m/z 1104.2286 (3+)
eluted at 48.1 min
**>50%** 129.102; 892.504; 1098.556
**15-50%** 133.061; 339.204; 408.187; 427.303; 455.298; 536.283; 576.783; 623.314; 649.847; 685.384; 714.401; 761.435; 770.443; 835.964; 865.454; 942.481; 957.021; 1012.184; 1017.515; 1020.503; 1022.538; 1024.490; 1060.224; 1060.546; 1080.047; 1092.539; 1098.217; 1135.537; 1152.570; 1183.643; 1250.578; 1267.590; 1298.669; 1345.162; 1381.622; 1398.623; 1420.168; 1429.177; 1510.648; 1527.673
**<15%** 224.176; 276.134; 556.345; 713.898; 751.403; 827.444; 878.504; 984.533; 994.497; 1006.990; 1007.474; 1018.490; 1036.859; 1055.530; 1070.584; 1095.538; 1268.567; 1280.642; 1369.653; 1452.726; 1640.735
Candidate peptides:
  KLNVTEQEKIDKLMIEMDGTENKSKFGAN - high
Mods: none; Calculated monoisotopic mass: 3309.6585 Da; Precursor error: +1.7 ppm; Share of listed intensity explained: 71%; Source protein: Alpha-enolase (ENO1, P06733); Residues: 81-109; Species: Homo sapiens; Residues whose order the peaks leave open: K1-V4, Q7-E8, I10-D11, F26-A28
What each peak is: 133.061 = y1 | 224.176 = b2-H2O | 276.134 = int FGA | 339.204 = b3-NH3 | 408.187 = y4 | 427.303 = a4 | 455.298 = b4 | 536.283 = y5 | 556.345 = b5 | 576.783 = y11 2+ | 623.314 = y6 | 649.847 = b11 2+ | 685.384 = b6 | 713.898 = b12 2+ | 714.401 = b12 2+ 13C | 751.403 = y7 | 761.435 = b13-H2O 2+ | 770.443 = b13 2+ | 827.444 = b14-NH3 2+ | 835.964 = b14 2+ | 865.454 = y8 | 892.504 = b15 2+ | 942.481 = b8 | 957.021 = b16 2+ | 994.497 = y9 | 1006.990 = y18 2+ | 1022.538 = b17 2+ | 1070.584 = b9 | 1080.047 = b18 2+ | 1095.538 = y10 | 1098.217 = prec-H2O 3+ | 1098.556 = prec-NH3 3+ | 1135.537 = y11-NH3 | 1152.570 = y11 | 1250.578 = y12-NH3 | 1267.590 = y12 | 1280.642 = b22 2+ | 1369.653 = y24-NH3 2+ | 1381.622 = y13-NH3 | 1398.623 = y13 | 1420.168 = y25-NH3 2+ | 1510.648 = y14-NH3 | 1527.673 = y14 | 1640.735 = y15

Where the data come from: In terms of species, the sample is from Homo sapiens. Sample details: strain: MCF-7; material: cell lysate; method: SILAC, Q Exactive; silac pair: MCF-7 vs MCF-7 control. Fragmentation used: HCD.